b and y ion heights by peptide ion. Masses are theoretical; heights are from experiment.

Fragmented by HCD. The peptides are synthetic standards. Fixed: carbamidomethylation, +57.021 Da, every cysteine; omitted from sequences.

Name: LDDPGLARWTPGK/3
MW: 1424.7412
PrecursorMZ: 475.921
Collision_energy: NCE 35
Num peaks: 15
147.113 27 y1
204.134 14 y2
229.118 14 b2
301.187 41 y3
344.145 4 b3
402.235 2 y4
408.230 2 y7++
493.283 9 y9++
541.809 100 y10++
599.322 7 y11++
656.836 16 y12++
744.415 2 y6
815.452 8 y7
985.558 7 y9
1082.611 3 y10

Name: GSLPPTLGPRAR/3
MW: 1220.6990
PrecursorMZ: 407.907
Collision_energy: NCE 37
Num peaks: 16
145.061 3 b2
175.119 20 y1
246.156 5 y2
250.159 1 y4++
258.145 1 b3
278.669 2 y5++
335.211 5 y6++
355.198 1 b4
385.735 12 y7++
434.262 100 y8++
452.250 3 b5
482.788 37 y9++
499.310 3 y4
556.331 7 y5
669.415 5 y6
867.516 8 y8

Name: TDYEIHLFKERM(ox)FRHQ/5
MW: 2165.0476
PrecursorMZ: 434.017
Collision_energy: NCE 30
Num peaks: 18
147.076 63 y1
217.082 26 b2
284.135 22 y2
383.198 4 b9+++
383.198 4 y8+++
469.915 9 y10+++
478.245 5 b11+++
510.245 18 b8++
510.246 18 y7++
515.602 100 y11+++
553.296 40 y12+++
574.293 30 b9++
574.293 30 y8++
596.310 65 y13+++
647.827 55 y9++
650.665 13 y14+++
704.369 63 y10++
772.899 23 y11++

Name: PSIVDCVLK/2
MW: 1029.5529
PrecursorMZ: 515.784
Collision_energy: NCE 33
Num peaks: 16
147.113 27 y1
185.092 81 b2
260.197 21 y2
298.176 26 b3
359.265 5 y3
397.245 8 b4
423.741 1 y7++
512.271 11 b5
519.296 27 y4
634.323 37 y5
672.302 6 b6
733.391 75 y6
771.371 6 b7
846.475 60 y7
884.455 2 b8
933.507 100 y8

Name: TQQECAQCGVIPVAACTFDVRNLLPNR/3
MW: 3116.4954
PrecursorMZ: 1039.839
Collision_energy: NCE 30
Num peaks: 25
175.119 6 y1
230.114 22 b2
358.172 12 b3
386.215 6 y3
487.215 12 b4
491.301 10 y8++
647.245 4 b5
672.873 1 y11++
718.282 6 b6
752.888 5 y12++
788.407 6 y13++
823.925 11 y14++
846.341 4 b7
873.459 2 y15++
921.986 100 y16++
978.528 37 y17++
981.595 17 y8
1028.062 8 y18++
1056.573 45 y19++
1136.588 49 y20++
1162.462 1 b10
1200.617 27 y21++
1236.136 25 y22++
1316.151 25 y23++
1380.673 15 y24++